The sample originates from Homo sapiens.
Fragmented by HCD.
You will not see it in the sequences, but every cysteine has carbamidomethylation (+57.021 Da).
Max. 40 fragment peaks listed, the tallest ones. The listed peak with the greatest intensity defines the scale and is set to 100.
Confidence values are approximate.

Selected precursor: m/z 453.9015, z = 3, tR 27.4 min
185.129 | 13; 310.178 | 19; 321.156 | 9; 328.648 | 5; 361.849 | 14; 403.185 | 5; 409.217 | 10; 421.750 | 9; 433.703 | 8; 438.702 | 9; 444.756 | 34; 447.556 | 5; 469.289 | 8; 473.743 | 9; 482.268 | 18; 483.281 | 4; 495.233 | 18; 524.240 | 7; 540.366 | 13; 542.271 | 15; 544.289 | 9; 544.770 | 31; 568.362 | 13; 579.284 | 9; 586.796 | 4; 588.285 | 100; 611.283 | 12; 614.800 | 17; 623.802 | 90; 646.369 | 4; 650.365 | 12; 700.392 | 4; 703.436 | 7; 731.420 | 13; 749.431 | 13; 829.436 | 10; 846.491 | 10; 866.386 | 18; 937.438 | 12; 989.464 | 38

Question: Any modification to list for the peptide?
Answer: No, none to report.

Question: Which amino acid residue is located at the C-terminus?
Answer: Lysine, symbol K.

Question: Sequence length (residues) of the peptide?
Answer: Peptide length = 11 residues.

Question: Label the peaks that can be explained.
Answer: [(310.18, "y2 +YK"), (544.29, "y4 +PH"), (700.39, "y5 +R"), (829.44, "y6 +E"), (989.46, "y7 +C"), (495.23, "y7²⁺"), (544.77, "y8²⁺ +V"), (588.29, "y9²⁺ +S"), (623.80, "y10²⁺ +A"), (185.13, "b2 +LA"), (579.28, "y9-H2O²⁺"), (614.80, "y10-H2O²⁺")]

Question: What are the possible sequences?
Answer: LASVCERPHYK
Posterior probability: 99%

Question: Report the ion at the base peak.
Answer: m/z 588.285: y9²⁺, the last 9 residues (SVCERPHYK), charge 2+.

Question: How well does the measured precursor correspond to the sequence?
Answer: The error is +4.5 ppm relative to the theoretical m/z of 453.8994.

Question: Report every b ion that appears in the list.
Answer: b2.